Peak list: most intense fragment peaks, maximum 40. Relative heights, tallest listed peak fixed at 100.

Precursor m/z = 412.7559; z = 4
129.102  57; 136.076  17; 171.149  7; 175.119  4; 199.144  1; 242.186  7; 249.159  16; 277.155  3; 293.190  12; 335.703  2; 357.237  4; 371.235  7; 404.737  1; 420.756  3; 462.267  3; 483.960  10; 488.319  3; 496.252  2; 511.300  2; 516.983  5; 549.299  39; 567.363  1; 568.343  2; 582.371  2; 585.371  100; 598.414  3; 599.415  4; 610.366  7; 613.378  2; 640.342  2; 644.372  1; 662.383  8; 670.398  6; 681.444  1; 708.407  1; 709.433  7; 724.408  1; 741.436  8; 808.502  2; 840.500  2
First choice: VVVRPASVVAGNKPVR 99%
Mods: none; Calculated mass: 1646.9944 Da; Error: +0.1 ppm; Bond coverage: 8 of 15; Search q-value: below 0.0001; Source protein: exo-alpha-sialidase (Amuc_1835, B2UN42); Protein positions: 292-307; Species: Akkermansia muciniphila; Observed mass: 1646.994 Da
Fragment annotation: y1 (175.119), y5 (613.378), y6 (670.398), y6++ (335.703), y7 (741.436), y8 (840.500), y8++ (420.756), y14+++ (483.960), y15+++ (516.983), b2 (199.144), b7 (709.433), b8 (808.502), y7-NH3 (724.408), a2 (171.149), a7 (681.444)

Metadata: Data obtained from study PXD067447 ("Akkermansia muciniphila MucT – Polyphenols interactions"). The sample was sourced from Akkermansia muciniphila ATCC BAA-835. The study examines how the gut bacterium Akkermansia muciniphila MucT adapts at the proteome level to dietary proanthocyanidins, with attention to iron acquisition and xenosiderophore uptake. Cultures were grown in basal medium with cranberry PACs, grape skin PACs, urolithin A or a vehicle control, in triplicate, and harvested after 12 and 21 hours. Recorded for this sample: strain: MucT (ATCC BAA-835); material: cells; medium: basal medium; treatment: vehicle control; time: 21 h. Peptides were generated by digestion with trypsin. Setup: Orbitrap Exploris 480, HCD.